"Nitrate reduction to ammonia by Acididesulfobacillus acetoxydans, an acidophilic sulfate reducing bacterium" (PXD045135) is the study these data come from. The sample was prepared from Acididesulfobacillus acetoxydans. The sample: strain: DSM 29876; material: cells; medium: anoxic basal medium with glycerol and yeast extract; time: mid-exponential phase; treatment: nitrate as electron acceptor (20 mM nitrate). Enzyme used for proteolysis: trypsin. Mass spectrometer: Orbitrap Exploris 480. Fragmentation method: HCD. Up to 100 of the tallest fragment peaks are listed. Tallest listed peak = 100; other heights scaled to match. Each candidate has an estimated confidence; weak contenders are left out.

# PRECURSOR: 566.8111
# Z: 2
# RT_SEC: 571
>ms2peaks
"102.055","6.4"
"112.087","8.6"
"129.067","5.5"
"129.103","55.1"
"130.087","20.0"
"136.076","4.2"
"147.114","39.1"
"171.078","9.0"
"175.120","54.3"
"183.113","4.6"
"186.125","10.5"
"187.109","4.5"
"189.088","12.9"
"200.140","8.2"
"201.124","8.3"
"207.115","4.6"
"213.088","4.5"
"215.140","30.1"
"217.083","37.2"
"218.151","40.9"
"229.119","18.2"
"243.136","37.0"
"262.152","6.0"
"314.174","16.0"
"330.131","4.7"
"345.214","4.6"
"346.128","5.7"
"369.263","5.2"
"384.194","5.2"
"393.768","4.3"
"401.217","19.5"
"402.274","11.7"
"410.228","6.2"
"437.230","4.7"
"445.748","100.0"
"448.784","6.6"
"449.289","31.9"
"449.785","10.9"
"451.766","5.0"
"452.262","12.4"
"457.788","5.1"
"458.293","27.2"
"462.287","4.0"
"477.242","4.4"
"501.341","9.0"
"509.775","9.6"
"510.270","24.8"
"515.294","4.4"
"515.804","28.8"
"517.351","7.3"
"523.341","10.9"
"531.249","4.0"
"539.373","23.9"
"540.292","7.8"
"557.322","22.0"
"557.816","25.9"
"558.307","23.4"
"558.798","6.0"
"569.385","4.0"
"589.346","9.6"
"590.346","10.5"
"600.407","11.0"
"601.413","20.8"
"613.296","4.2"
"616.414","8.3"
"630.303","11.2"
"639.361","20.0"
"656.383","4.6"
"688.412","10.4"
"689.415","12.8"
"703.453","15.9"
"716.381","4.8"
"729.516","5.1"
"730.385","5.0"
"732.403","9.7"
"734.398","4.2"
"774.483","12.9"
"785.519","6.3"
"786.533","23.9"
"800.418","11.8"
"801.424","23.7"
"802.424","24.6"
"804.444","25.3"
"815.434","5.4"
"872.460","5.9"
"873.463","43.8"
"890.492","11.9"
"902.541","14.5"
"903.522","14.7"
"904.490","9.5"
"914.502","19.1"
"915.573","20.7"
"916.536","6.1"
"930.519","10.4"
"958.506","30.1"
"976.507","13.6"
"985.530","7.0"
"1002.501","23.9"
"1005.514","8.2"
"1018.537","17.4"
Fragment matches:
imm. E: 102.055
imm. R-NH3: 112.087
imm. Y: 136.076
y1: 175.120
a2: 215.140
b2: 243.136
b3: 314.174
y3-NH3: 384.194
y3: 401.217
y6²⁺: 410.228
y7-NH3²⁺: 437.230
y7²⁺: 445.748
b4: 477.242
y8²⁺: 510.270
y4-NH3: 540.292
y4: 557.322
precursor-H2O²⁺: 557.816
precursor-NH3²⁺: 558.307
y5-NH3: 639.361
y5: 656.383
b6: 732.403
y6-NH3: 802.424
y7-NH3: 873.463
y7: 890.492
b8: 958.506
y8-NH3: 1002.501
Leading candidate: IEAYVRPER
Probability correct: 99%
Calculated mass: 1131.6037 Da | Share of listed intensity explained: 38% | Bond coverage: 7 of 8 | Protein match: Nitrogen regulatory protein P-II (DEACI_2355, A0A8S0W3H4) | Protein's organism: Acididesulfobacillus acetoxydans | Residues whose order the peaks leave open: P7-E8
Probably co-isolated: TDEGKVVAIAK, 2+, precursor 565.83. Ions: y1 147.114, b2 217.083, y2 218.151, b3 346.128, y4 402.274, y5 501.341, y6 600.407, b8 800.418